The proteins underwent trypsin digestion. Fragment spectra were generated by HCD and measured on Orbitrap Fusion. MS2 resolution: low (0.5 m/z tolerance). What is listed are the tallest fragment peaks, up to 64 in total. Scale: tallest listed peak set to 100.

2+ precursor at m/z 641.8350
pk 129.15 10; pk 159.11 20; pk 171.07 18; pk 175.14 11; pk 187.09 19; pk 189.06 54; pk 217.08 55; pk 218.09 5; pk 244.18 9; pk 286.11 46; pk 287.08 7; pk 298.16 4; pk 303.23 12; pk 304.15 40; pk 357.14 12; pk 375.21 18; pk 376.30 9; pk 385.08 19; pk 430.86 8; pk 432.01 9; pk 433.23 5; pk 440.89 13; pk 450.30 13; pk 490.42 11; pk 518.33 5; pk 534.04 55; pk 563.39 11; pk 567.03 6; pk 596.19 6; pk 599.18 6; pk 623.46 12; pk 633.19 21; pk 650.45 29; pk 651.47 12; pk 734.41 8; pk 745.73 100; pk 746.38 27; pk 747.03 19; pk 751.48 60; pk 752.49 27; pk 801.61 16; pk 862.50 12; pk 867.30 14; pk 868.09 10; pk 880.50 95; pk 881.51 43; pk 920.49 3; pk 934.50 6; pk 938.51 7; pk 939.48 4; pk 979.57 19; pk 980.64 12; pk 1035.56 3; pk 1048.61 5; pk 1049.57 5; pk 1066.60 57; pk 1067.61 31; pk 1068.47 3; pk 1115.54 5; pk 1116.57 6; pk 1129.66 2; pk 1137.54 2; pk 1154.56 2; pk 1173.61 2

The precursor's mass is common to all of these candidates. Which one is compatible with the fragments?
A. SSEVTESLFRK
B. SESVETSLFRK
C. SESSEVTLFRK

Selected: B, SESVETSLFRK.

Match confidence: almost certain, 99%
Annotated peaks: y1-H2O at 129.15, a2 at 189.06, b2 at 217.08, b3-H2O at 286.11, y2 at 303.23, b3 at 304.15, a4 at 375.21, b4-H2O at 385.08, y7++ at 440.89, y3 at 450.30, y8++ at 490.42, y9++ at 534.04, y4 at 563.39, y5 at 650.45, y5 isotope at 651.47, y6-NH3 at 734.41, y6 at 751.48, y6 isotope at 752.49, y7-H2O at 862.50, y7 at 880.50, y7 isotope at 881.51, y8 at 979.57, y8 isotope at 980.64, y9-H2O at 1048.61, y9-NH3 at 1049.57, y9 at 1066.60, y9 isotope at 1067.61